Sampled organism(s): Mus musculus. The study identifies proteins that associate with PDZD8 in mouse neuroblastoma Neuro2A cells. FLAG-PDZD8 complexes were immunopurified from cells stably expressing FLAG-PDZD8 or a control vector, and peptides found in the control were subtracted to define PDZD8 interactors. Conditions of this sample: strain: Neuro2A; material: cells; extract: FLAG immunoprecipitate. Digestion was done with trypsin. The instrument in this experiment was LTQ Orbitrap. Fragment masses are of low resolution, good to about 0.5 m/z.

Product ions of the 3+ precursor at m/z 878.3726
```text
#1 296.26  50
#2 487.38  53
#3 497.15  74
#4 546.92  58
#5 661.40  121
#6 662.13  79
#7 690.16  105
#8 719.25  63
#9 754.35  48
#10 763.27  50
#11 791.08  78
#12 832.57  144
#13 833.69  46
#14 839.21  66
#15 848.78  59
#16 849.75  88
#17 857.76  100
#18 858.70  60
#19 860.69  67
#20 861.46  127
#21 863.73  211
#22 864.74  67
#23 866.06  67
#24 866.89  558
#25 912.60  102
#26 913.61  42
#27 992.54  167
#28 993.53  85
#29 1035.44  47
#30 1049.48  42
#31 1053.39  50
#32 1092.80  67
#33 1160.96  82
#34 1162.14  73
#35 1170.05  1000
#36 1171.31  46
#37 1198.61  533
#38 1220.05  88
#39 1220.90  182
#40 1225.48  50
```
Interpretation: [+57.0215]-HTPNTSDNEGSDTEVC[+57.0215]GSNSPSKR (20%); alternatively H[+57.0215]TPNTSDNEGSDTEVC[+57.0215]GSNSPSKR (20%); alternatively anything else (60%)
Neutral mass: 2632.096 Da
Explained peaks under the best match:
296.26	b_2
487.38	y_4
661.40	y_12++
719.25	y_13++
791.08	y_15++
832.57	y_8
833.69	y_8 M+1
912.60	y_17++
992.54	y_9
993.53	y_9 M+1
1035.44	b_9-H2O
1053.39	b_9
1160.96	y_22-H2O++ or y_22-NH3++
1220.05	y_23++